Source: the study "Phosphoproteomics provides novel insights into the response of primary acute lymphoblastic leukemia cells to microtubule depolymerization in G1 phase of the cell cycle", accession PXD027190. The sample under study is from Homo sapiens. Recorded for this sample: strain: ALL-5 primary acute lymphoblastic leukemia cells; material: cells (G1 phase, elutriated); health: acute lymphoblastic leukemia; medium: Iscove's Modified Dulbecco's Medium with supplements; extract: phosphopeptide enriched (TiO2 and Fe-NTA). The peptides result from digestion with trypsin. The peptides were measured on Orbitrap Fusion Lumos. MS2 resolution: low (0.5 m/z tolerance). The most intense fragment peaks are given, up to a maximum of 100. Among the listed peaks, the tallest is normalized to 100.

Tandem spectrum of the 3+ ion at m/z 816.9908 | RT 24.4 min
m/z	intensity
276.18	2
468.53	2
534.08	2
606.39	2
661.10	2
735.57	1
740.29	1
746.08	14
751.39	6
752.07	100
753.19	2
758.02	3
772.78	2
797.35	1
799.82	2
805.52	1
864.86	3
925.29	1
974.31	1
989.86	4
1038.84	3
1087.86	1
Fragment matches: y9++ (534.08) | b3+ +(tmt)-NFD (606.39) | b10++ (758.02) | b11-H3PO4++ (752.07) | b16-H3PO4++ (1038.84)
Putative peptide: (tmt)-NFDEES(ph)NAS(ph)MSTARDETR (uncertain, 55%); alternatively (tmt)-NFDEES(ph)NASMS(ph)TARDETR (outside chance, 15%); alternatively (tmt)-NFDEES(ph)NASMST(ph)ARDETR (outside chance, 5%); alternatively (tmt)-NFDEESNAS(ph)MS(ph)TARDETR (outside chance, 5%)
The doubt is over which residue is modified.
Protein's organism: Homo sapiens